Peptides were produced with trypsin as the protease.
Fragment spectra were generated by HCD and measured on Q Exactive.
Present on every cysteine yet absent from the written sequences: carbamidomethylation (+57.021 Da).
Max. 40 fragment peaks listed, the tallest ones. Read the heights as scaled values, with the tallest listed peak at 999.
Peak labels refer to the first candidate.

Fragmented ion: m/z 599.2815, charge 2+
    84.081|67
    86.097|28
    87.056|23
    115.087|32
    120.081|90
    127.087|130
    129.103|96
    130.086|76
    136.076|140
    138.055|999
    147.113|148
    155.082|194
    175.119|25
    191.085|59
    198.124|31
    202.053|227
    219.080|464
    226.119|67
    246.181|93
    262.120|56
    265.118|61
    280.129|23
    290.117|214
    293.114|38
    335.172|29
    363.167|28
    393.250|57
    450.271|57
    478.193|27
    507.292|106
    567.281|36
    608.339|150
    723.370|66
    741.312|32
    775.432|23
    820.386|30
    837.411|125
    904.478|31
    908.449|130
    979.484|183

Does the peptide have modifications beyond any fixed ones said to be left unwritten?
Yes, this peptide carries oxidation on M2.

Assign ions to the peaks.
147.113 -> y1 | 246.181 -> y2 | 393.250 -> y3 | 450.271 -> y4 | 507.292 -> y5 | 608.339 -> y6 | 723.370 -> y7 | 837.411 -> y8 | 908.449 -> y9 | 979.484 -> y10 | 219.080 -> b2 | 290.117 -> b3 | 129.103 -> y1-H2O | 130.086 -> y1-NH3 | 820.386 -> y8-NH3 | 155.082 -> b2-CH4SO | 226.119 -> b3-CH4SO | 741.312 -> b9-CH4SO | 191.085 -> a2 | 262.120 -> a3 | 567.281 -> prec-CH4SO²⁺ | 363.167 -> internal-TGGF | 84.081 -> immonium K-NH3 | 87.056 -> immonium N | 120.081 -> immonium F

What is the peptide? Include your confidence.
1. AM[+15.9949]AANDTGGFVK, 0.99

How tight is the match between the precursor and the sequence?
Error -0.9 ppm vs. calculated m/z 599.2821.